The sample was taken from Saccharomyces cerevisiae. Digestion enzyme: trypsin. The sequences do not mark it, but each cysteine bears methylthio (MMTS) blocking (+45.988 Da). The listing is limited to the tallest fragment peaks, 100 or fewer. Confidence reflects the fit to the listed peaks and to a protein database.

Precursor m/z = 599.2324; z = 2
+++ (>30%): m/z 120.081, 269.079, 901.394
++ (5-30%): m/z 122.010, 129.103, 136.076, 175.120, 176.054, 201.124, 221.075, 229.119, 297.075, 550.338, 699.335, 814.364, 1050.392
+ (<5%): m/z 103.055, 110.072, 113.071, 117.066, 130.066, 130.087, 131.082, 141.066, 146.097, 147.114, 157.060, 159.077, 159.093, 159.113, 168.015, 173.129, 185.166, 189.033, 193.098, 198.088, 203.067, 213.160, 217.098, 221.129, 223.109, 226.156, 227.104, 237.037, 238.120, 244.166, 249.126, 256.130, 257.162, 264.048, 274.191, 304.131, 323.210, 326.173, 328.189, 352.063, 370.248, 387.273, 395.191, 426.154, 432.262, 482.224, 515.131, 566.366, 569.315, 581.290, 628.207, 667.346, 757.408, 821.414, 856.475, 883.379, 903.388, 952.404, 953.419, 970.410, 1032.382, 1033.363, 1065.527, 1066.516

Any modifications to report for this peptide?
The answer is no.

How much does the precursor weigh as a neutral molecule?
1196.450 Da, calculated as (m/z − 1.00728) × 2.

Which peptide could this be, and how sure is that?
FCSDCYLVR (prob. 0.99)

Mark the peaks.
immonium F 120.081
y7+ 901.394
a2+ 269.079
y8+ 1050.392
y5+ 699.335
immonium Y 136.076
y6+ 814.364
y1+ 175.120
y4+ 550.338
b2+ 297.075
y3+ 387.273
y2+ 274.191
CS internal 237.037
CSD internal 352.063
y8-H2O+ 1032.382
y7-H2O+ 883.379
y2-NH3+ 257.162
SD internal 203.067
SDCY internal 515.131
CYL internal 426.154
y3-NH3+ 370.248
LV-CO internal 185.166
LV internal 213.160
y8-NH3+ 1033.363

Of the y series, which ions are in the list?
y1, y2, y3, y4, y5, y6, y7 and y8.

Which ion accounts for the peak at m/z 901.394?
Identity of m/z 901.394: y7+ - the last 7 residues (SDCYLVR), charge 1+.